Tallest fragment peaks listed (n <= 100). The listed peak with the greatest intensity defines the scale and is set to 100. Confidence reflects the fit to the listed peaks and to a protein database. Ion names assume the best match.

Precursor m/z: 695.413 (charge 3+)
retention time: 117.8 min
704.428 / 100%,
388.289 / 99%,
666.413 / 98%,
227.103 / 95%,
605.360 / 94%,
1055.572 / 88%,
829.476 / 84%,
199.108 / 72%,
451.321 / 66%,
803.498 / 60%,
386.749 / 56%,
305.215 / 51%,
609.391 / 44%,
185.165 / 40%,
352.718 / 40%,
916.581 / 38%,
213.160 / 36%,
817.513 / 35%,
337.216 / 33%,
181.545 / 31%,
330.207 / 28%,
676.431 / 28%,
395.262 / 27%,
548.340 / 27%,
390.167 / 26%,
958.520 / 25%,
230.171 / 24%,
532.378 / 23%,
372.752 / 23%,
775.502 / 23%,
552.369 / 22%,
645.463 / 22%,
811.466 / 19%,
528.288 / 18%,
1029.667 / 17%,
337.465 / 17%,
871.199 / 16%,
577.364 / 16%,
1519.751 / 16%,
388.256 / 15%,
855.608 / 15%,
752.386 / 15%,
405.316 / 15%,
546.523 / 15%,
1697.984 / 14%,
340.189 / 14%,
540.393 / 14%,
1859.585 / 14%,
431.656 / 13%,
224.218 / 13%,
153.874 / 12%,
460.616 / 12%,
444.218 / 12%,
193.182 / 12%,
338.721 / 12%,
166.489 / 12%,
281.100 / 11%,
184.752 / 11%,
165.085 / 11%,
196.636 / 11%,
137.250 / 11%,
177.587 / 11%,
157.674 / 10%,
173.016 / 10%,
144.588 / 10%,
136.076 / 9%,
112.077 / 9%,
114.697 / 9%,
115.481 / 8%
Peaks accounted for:
mz,ion
451.321,y1 +K[+304.2071]
552.369,y2 +T
609.391,y3 +G
666.413,y4 +G
829.476,y5 +Y
958.520,y6 +E
1055.572,y7 +P
528.288,y7^2
704.428,b4
352.718,b4^2
803.498,b5 +V
916.581,b6 +L
1029.667,b7 +L
811.466,y5-H2O
676.431,a4
775.502,a5
340.189,internal-LPE
390.167,internal-PEY
605.360,internal-GDK[+304.2071]
645.463,internal-K[+304.2071]VL
136.076,imm(Y)
305.215,intact tag
Putative peptide: VGDK[+304.2071]VLLPEYGGTK[+304.2071], probability 99%
Explained intensity: 48% | Bond coverage: 10 of 13 | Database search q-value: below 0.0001 | Precursor neutral mass: 2083.217 Da | Order taken from the database: V1-K4

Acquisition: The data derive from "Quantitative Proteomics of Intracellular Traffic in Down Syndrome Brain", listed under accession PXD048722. Sampled organism(s): Mus musculus. Sample conditions: strain: Ts65Dn x B6C3F1 offspring; material: cerebral cortex synaptic fraction; extract: Triton-insoluble synaptic fraction. The digest was prepared with trypsin. MS used: Orbitrap Fusion.